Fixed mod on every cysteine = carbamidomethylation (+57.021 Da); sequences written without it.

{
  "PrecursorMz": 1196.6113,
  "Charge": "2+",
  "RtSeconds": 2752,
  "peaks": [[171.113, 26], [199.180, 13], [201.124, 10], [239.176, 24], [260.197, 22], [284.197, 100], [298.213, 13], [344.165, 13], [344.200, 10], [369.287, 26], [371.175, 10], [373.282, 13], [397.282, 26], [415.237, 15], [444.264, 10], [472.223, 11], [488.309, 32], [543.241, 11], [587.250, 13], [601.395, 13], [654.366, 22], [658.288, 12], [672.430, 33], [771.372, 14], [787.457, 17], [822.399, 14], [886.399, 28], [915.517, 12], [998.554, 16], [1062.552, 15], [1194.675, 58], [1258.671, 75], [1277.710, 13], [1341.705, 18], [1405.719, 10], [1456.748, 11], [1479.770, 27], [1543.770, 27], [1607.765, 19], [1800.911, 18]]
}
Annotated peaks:
mz,ion
260.197,y2 +LK
373.282,y3 +I
488.309,y4 +D
601.395,y5 +I
672.430,y6 +A
787.457,y7 +D
915.517,y8 +Q
1062.552,y9 +M[Oxidation]
1258.671,y11 +PV
1405.719,y12 +M[Oxidation]
1607.765,y14 +SD
171.113,b2 +VA
284.197,b3 +I
397.282,b4 +I
998.554,y9-CH4SO
1194.675,y11-CH4SO
1341.705,y12-CH4SO
1543.770,y14-CH4SO
1800.911,y17-CH4SO
654.366,b7-H2O
369.287,a4
201.124,internal SI
298.213,internal AII
344.165,internal M[Oxidation]PV
415.237,internal IIMG
472.223,internal PVM[Oxidation]Q
587.250,internal PVM[Oxidation]QD
658.288,internal PVM[Oxidation]QDA
Match: VAIIMGSISDM[Oxidation]PVM[Oxidation]QDAIDILK
ID confidence: 0.99
Modified residues: oxidation on M11 and oxidation on M14
Chemical formula: C103H178N24O34S3
Calculated monoisotopic mass: 2391.2099 Da
Error: -0.8 ppm
Bond coverage: 14 of 21
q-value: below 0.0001
Measured neutral mass: 2391.208 Da

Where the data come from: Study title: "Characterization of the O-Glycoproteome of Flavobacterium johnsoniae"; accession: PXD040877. Sample origin: Flavobacterium johnsoniae UW101. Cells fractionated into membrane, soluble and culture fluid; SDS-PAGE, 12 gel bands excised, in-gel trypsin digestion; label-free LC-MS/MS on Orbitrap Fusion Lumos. The sample: strain: UW101; extract: SDS-PAGE gel bands, trypsin digest. Peptides were generated by digestion with trypsin. Spectra were acquired on Orbitrap Fusion Lumos.